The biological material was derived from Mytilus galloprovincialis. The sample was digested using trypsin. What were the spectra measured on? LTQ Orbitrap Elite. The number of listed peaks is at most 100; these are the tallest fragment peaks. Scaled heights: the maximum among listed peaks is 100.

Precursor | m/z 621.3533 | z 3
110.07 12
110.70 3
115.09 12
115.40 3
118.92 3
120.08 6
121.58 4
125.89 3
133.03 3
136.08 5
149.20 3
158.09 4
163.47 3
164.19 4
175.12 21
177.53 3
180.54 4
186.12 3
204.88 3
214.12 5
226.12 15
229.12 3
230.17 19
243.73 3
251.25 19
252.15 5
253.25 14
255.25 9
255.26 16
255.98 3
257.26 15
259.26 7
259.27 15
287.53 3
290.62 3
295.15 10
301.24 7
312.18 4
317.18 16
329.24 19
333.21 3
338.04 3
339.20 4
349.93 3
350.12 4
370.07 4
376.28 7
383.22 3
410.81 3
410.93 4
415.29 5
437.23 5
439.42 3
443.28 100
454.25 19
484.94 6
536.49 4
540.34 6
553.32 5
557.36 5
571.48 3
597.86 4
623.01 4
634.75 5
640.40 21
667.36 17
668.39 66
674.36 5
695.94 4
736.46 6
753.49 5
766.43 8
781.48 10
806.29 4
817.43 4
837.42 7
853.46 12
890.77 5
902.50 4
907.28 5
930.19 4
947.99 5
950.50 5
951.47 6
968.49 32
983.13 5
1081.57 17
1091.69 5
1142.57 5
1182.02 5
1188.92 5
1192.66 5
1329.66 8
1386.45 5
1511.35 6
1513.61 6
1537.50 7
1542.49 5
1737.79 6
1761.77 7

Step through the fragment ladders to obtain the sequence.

Since the precursor at m/z 621.3533 has charge 3+, its neutral mass is 1861.038 Da.

We read the y series from the C-terminus, starting from water plus a proton (19.018):
y1 175.12: +156.10 = R
y2 312.18: +137.06 = H
y3 383.22: +71.04 = A
y4 454.25: +71.03 = A
y5 553.32: +99.07 = V
y6 667.36: +114.04 = N
y7 766.43: +99.07 = V
y8 853.46: +87.03 = S
y9 968.49: +115.03 = D
y10 1081.57: +113.08 = L/I
Remaining mass between the last y ion and MH+: 780.48 = a gap, left open

b ions in order from the N-terminus, measured from a proton (1.007):
b1 329.24: +328.23 = V with the terminal +229.16
b2 443.28: +114.04 = N
b3 540.34: +97.06 = P
b4 668.39: +128.05 = Q
b5 781.48: +113.09 = L/I

It matches (tmt)-VNPQILDSVNVAAHR, which is 1861.037 Da by calculation. The mass differences alone cannot distinguish L from I.

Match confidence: 99%
Explained peaks:
443.28,b2
668.39,b4
968.49,y9
175.12,y1
640.40,a4
230.17,whole tag
329.24,b1
454.25,y4
1081.57,y10
667.36,y6
226.12,internal PQ
853.46,y8
110.07,imm(H)
781.48,b5
295.15,y2-NH3
766.43,y7
301.24,a1
951.47,y9-NH3
540.34,b3
753.49,a5
553.32,y5
437.23,y4-NH3
214.12,internal VN
415.29,a2
312.18,y2
158.09,y1-NH3
339.20,internal PQI
383.22,y3
186.12,internal VN-CO
229.12,internal LD